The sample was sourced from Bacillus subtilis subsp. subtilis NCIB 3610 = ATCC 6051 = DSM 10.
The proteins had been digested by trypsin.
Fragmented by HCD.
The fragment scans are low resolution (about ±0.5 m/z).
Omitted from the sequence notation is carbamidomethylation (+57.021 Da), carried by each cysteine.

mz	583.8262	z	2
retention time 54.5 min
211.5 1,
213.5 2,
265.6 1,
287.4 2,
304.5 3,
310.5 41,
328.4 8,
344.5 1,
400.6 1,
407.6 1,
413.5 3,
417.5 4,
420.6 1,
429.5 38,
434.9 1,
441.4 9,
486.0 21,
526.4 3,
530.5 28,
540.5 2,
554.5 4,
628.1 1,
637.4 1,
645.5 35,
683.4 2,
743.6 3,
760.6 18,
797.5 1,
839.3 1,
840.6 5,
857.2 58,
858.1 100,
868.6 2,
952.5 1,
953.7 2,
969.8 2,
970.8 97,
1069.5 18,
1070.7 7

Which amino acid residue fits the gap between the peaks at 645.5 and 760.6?
The observed gap, 115.1, agrees with the residue mass of aspartate (D), 115.0.

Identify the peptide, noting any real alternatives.
PVLPDDLIER
Certainty: firm
Lower-ranked matches: none in contention

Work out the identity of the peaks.
304.5 y2, 417.5 y3, 530.5 y4, 645.5 y5, 760.6 y6, 857.2 y7, 429.5 y7^2, 970.8 y8, 486.0 y8^2, 1069.5 y9, 310.5 b3, 743.6 y6-17, 840.6 y7-17, 953.7 y8-17, 526.4 y9-18^2, 1070.7 y9 M+1

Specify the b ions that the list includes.
b3.